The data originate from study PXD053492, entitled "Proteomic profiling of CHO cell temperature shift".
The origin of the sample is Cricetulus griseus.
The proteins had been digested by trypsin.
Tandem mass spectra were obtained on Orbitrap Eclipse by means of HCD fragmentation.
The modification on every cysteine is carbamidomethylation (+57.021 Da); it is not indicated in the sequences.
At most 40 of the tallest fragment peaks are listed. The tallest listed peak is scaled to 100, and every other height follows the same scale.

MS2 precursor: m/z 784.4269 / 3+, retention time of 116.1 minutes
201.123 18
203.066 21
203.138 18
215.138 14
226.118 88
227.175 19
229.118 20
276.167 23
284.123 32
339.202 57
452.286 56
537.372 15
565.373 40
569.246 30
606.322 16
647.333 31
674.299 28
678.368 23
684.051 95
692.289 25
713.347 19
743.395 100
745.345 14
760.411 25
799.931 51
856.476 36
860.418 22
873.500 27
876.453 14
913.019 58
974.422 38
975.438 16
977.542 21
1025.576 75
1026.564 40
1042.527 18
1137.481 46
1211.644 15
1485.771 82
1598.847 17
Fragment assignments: 276.167: y2, 647.333: y5, 760.411: y6, 873.500: y7, 1485.771: y12, 743.395: y12²⁺, 1598.847: y13, 799.931: y13²⁺, 856.476: y14²⁺, 913.019: y15²⁺, 1025.576: y17²⁺, 684.051: y17³⁺, 203.066: b2, 284.123: b3-H2O, 226.118: internal PQ, 227.175: internal LL, 339.202: internal PQL, 452.286: internal PQLL, 565.373: internal PQLLL
Match: DSVPQLLLPEEEKLIIEETR [very strong]
Molecular formula: C104H175N25O36 | Monoisotopic mass: 2350.2632 Da | Mass error: -1.8 ppm | Share of listed intensity explained: 67% | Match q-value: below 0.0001 | Observed mass: 2350.259 Da